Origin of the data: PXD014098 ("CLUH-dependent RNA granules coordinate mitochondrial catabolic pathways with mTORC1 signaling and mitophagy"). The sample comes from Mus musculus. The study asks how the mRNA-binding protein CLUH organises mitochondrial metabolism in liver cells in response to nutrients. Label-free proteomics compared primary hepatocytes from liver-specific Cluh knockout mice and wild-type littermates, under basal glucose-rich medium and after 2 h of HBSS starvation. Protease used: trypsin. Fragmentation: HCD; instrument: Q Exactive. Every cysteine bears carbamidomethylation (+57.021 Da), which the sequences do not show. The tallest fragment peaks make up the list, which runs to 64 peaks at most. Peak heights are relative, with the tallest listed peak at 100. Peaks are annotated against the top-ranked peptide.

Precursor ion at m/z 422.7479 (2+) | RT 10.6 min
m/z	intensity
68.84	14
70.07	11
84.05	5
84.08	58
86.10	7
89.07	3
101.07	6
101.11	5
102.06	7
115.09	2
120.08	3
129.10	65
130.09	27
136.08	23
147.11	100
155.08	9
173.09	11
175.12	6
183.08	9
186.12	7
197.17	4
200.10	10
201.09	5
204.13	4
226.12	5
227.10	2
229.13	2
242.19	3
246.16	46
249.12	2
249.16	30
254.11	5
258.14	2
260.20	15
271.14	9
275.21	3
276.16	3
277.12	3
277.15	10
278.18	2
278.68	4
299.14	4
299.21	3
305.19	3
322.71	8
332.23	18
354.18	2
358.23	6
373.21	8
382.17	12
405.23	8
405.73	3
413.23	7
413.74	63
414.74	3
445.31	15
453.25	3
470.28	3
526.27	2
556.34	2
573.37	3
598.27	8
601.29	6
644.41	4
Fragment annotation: [(147.11, "y1"), (275.21, "y2"), (332.23, "y3"), (445.31, "y4"), (573.37, "y5"), (644.41, "y6"), (322.71, "y6²⁺"), (358.23, "y7²⁺"), (201.09, "b2"), (129.10, "y1-H2O"), (130.09, "y1-NH3"), (556.34, "y5-NH3"), (278.68, "y5-NH3²⁺"), (183.08, "b2-H2O"), (254.11, "b3-H2O"), (382.17, "b4-H2O"), (102.06, "a1"), (173.09, "a2"), (413.74, "precursor-H2O²⁺"), (186.12, "GK internal"), (200.10, "AQ internal"), (271.14, "AAQ internal"), (299.21, "LGK internal"), (84.05, "E-H2O immonium"), (84.08, "K-NH3 immonium"), (86.10, "L/I immonium"), (101.07, "Q immonium"), (101.11, "K immonium")]
Proposed sequence: EAAQLGKK, probability 0.99
PTMs: none | Formula: C36H65N11O12 | Precursor mass error: -0.2 ppm | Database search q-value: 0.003 | Species: Mus musculus | Stretches of unproven order: none